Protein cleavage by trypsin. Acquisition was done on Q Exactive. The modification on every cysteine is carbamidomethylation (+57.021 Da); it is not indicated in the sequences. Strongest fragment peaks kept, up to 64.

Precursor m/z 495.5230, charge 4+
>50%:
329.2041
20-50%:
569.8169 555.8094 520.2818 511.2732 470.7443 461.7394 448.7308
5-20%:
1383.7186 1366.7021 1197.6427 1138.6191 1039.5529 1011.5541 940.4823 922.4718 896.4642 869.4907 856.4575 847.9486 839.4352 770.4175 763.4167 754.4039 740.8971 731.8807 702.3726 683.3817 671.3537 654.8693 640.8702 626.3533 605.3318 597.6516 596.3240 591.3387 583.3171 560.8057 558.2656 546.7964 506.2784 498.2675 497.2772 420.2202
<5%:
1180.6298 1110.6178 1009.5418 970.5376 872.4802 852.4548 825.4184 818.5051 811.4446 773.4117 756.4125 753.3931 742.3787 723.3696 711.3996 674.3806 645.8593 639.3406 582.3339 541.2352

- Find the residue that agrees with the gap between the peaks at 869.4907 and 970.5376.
  They sit 101.0469 apart, and that matches threonine (T) (residue mass 101.0477).

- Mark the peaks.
  y5-NH3+	541.24
b9-H2O++	546.80
y5+	558.27
b15+++	583.32
b10-H2O++	596.32
b10++	605.33
b11-H2O++	645.86
b11++	654.87
y6+	671.35
internal-PWYRV	702.37
y7-NH3+	753.39
y13++	763.42
y7+	770.42
b6+	773.41
internal-PWYRVH	839.44
y14-NH3++	847.95
y8-NH3+	852.45
y14++	856.46
y8+	869.49
b7+	872.48
y15-NH3++	896.46
y9+	970.54
b8+	1009.54

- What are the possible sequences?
  GLPWYRVHTVVLNDPGR, probability 0.99

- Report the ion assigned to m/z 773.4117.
  That peak, m/z 773.4117, is b6+: the first 6 residues (GLPWYR), charge 1+.

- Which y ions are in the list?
  y5, y6, y7, y8, y9, y13 and y14.

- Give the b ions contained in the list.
  b6, b7, b8, b10, b11 and b15.